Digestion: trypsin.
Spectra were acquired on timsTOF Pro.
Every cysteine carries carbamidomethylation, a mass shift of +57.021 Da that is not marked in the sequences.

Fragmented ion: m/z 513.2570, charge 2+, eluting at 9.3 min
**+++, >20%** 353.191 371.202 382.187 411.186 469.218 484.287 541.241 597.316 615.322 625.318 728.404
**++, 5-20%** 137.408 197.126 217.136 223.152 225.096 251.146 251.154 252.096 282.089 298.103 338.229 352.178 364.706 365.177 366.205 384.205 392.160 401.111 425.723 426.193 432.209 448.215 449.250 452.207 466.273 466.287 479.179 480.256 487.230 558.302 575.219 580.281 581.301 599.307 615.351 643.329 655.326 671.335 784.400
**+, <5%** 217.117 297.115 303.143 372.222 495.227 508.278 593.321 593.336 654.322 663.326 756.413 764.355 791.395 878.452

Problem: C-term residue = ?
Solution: Lysine, i.e. K.

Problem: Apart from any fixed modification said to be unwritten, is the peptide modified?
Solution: Yes. Modification list: cyclisation to pyroglutamate on the N-terminus.

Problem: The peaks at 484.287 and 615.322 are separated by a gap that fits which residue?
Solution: Gap 131.035: methionine (M), residue mass 131.040.

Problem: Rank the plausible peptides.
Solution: [Gln->pyro-Glu]-QGEIMLHSK [high, 90%]

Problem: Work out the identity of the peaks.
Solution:
y2-NH3: 217.117
HS internal: 225.096
b3: 298.103
y3-H2O: 353.191
y6^2: 364.706
y3: 371.202
MLH internal: 382.187
b4: 411.186
y4-H2O: 466.273
MLHS internal: 469.218
y4: 484.287
y5-H2O: 597.316
y5: 615.322
y6: 728.404

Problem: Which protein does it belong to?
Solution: Hephaestin (cp, A0A8C9YR00, Sander lucioperca), residues 729 to 737.